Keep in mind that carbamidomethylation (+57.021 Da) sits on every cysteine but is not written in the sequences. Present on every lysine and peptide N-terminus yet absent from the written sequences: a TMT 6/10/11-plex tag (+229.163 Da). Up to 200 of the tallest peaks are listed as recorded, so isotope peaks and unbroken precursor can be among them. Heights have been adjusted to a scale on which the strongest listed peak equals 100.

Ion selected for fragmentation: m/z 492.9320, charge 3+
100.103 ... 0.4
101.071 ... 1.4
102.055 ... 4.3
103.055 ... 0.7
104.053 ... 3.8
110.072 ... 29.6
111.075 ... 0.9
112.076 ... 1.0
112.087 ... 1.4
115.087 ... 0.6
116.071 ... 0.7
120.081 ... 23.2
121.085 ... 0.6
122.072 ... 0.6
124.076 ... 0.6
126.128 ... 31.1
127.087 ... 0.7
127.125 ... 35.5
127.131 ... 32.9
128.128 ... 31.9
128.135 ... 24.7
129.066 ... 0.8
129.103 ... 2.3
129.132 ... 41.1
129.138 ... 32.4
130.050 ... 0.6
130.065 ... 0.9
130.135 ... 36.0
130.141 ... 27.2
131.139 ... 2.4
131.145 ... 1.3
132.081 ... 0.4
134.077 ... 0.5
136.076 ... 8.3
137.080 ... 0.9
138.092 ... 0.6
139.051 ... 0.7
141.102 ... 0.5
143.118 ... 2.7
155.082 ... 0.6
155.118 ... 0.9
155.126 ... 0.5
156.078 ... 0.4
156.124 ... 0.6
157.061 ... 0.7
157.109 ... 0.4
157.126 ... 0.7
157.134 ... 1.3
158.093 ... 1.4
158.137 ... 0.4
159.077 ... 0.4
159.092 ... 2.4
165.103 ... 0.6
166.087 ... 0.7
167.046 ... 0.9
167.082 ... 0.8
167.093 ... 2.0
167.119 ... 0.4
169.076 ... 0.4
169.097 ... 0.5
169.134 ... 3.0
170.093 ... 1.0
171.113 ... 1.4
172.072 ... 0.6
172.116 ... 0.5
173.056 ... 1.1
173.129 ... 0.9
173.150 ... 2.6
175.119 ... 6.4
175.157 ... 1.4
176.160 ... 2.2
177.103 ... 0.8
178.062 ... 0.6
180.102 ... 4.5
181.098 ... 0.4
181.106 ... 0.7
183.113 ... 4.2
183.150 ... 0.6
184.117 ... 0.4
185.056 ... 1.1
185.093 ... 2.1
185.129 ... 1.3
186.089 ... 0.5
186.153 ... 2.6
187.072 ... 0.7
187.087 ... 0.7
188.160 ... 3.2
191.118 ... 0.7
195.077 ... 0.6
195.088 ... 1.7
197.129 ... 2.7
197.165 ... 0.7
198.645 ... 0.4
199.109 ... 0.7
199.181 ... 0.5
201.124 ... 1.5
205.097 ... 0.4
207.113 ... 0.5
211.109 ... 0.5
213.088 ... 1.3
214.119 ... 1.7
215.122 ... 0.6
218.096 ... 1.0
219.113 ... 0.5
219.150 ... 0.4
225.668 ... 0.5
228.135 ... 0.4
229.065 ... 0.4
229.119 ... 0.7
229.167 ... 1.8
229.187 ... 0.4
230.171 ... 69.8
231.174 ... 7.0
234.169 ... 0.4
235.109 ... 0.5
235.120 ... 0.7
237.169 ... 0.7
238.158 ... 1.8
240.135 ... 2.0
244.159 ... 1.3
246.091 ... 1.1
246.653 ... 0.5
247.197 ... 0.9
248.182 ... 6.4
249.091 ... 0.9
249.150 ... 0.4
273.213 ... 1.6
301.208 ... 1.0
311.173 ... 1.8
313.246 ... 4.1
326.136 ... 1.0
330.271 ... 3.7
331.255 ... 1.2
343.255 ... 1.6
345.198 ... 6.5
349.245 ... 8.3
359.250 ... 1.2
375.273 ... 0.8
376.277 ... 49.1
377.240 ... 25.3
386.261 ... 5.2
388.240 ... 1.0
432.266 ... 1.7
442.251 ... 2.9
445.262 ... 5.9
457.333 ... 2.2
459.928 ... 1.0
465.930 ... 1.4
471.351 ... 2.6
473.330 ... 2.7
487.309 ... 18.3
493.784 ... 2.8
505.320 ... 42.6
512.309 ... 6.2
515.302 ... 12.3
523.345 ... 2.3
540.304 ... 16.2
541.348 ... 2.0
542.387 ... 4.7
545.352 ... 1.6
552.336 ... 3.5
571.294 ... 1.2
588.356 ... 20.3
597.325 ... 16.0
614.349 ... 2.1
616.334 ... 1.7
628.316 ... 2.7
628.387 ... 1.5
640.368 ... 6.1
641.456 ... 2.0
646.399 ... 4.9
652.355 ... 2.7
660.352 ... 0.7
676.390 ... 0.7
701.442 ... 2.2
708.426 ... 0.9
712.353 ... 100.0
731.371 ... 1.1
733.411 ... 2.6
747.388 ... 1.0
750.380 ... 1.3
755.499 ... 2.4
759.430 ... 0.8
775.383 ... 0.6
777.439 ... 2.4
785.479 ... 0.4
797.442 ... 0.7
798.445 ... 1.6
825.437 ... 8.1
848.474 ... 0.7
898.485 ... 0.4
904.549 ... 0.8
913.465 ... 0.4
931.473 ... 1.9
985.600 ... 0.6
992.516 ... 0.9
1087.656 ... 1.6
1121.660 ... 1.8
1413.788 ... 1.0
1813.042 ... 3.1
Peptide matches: {"FYGDLM(+15.99)EK": "99%"}
Mods: oxidation on M6
Monoisotopic mass: 1475.7736 Da
Error: +0.4 ppm
Share of listed intensity explained: 73%
Bonds covered: 7 of 7
From protein: Probable ATP-dependent RNA helicase DDX23 (DDX23, Q9BUQ8)
Location: 319-326
Measured neutral mass: 1475.774 Da
Annotated peaks: 102.055 -> immonium E; 104.053 -> immonium M; 120.081 -> immonium F; 121.085 -> immonium F M+1; 126.128 -> tag reporter; 127.125 -> tag reporter; 127.131 -> tag reporter; 128.128 -> tag reporter; 128.135 -> tag reporter; 129.132 -> tag reporter; 129.138 -> tag reporter; 130.135 -> tag reporter; 130.141 -> tag reporter; 131.139 -> tag reporter; 131.145 -> tag reporter; 136.076 -> immonium Y; 137.080 -> immonium Y M+1; 173.056 -> GD internal; 201.124 -> DL-CO internal; 229.119 -> DL internal; 230.171 -> intact tag; 231.174 -> intact tag M+1; 244.159 -> y2-H2O²⁺; 349.245 -> a1; 359.250 -> y1-NH3; 376.277 -> y1; 377.240 -> b1; 487.309 -> y2-H2O; 505.320 -> y2; 512.309 -> a2; 540.304 -> b2; 588.356 -> y3-CH4SO; 597.325 -> b3; 652.355 -> y3; 701.442 -> y4-CH4SO; 712.353 -> b4; 797.442 -> a5; 825.437 -> b5

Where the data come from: Source species: Homo sapiens. The sample: strain: iPSC line with NKX2-1 GFP and SFTPC tdTomato reporters; material: iPSC-derived alveolar epithelial type 2 cells; genotype: doxycycline-inducible KRAS G12D in AAVS1; extract: whole proteome; tmt mix: doxycycline vs vehicle. Digestion of the proteins employed trypsin. Measured on Q Exactive HF-X. Multiply charged fragments may be listed at their singly charged m/z, since the data were charge-deconvoluted.